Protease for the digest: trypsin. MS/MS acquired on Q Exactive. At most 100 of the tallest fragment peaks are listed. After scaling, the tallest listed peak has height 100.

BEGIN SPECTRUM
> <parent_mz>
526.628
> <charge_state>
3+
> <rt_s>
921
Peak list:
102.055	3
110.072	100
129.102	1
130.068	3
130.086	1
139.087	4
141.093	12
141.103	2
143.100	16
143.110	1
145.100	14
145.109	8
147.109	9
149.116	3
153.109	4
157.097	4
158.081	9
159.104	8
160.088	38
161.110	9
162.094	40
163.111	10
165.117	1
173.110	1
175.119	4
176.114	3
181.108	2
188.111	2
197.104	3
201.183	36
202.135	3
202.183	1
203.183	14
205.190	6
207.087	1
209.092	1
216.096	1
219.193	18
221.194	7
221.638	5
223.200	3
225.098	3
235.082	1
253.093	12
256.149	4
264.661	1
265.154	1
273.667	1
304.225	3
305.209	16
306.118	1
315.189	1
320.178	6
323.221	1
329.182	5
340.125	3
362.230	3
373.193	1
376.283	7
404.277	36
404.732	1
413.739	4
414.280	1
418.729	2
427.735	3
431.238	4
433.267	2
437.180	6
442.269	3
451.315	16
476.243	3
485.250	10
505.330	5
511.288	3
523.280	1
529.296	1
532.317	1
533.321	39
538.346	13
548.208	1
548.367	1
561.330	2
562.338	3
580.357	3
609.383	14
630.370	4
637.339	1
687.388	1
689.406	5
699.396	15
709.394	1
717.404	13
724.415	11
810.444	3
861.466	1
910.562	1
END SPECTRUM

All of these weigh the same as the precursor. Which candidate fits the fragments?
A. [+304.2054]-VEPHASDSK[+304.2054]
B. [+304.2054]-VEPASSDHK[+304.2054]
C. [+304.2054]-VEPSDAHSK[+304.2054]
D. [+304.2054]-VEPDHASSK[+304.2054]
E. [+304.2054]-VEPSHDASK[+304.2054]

E fits best. Compare the matched b and y ions: 6 for A, 5 for B, 9 for C, 6 for D and 13 for E.

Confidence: high
Assignments:
- imm H, 110.072
- b2, 533.321
- b1, 404.277
- y1, 451.315
- tag ion, 305.209
- b4-H2O, 699.396
- y3, 609.383
- b4, 717.404
- y2, 538.346
- HD internal, 253.093
- y4, 724.415
- b6²⁺, 485.250
- a1, 376.283
- a2, 505.330
- a4, 689.406
- y5²⁺, 431.238
- b3, 630.370
- SHD internal, 340.125
- imm E, 102.055
- b5²⁺, 427.735
- SH-CO internal, 197.104
- SH internal, 225.098
- b6-H2O²⁺, 476.243
- b5-H2O²⁺, 418.729
- y7²⁺, 523.280
- SH-H2O internal, 207.087
- y5, 861.466